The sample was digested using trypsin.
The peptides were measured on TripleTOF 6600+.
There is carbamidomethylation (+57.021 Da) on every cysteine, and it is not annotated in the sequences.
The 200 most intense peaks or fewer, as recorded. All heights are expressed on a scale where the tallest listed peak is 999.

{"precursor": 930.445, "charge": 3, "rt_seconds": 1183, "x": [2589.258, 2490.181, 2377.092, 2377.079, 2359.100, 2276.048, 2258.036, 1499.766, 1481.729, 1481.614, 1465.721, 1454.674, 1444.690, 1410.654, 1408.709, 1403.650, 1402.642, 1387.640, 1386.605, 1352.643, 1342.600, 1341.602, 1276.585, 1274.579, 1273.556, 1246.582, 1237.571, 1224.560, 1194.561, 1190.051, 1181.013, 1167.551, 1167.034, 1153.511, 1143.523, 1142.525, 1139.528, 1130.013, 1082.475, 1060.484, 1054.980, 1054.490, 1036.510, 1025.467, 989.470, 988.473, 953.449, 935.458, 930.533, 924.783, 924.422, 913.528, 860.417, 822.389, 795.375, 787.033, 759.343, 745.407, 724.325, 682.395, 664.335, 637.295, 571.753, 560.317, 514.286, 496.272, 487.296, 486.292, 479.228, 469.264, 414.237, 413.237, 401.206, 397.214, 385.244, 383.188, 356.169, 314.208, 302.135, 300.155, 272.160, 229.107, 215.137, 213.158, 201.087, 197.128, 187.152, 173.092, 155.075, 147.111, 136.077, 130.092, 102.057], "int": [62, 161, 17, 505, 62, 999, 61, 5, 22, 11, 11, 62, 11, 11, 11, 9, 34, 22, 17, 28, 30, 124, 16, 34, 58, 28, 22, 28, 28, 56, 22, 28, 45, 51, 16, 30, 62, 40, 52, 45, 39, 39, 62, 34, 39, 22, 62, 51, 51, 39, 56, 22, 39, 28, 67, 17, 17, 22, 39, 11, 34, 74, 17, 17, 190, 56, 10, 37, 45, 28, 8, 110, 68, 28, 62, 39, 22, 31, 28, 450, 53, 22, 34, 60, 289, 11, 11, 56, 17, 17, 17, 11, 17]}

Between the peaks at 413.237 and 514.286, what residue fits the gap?
Taking the difference yields 101.049, in agreement with threonine (T), residue mass 101.048.

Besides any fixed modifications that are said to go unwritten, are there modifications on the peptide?
The answer is no.

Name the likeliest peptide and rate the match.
{"AEVITPASDLSNHISTAGTEASGTSNMK": "confident"}

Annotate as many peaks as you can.
147.111 (y1), 173.092 (a2), 197.128 (int IT-H2O), 201.087 (b2), 213.158 (int VI), 215.137 (int IT), 272.160 (a3), 300.155 (b3), 302.135 (int TEA), 314.208 (int VIT), 385.244 (a4), 413.237 (b4), 414.237 (b4 iso1), 479.228 (y4), 486.292 (a5), 487.296 (a5 iso1), 496.272 (b5-H2O), 514.286 (b5), 637.295 (y6), 724.325 (y7), 795.375 (y8), 924.422 (y9), 924.783 (precursor-NH3^3+), 953.449 (y19^2+), 989.470 (b20-NH3^2+), 1025.467 (y10), 1054.490 (y21^2+), 1082.475 (y11), 1130.013 (y23-NH3^2+), 1153.511 (y12), 1341.602 (y14), 1342.600 (y14 iso1), 1454.674 (y15), 2258.036 (y23-H2O), 2276.048 (y23), 2359.100 (y24-H2O), 2377.092 (y24), 2490.181 (y25), 2589.258 (y26)
Likely also present: GHLENISNNYMIGATNAENGEANNLK [z=3] - 664.335 (b6), 988.473 (y9), 1142.525 (b10), 1273.556 (b11)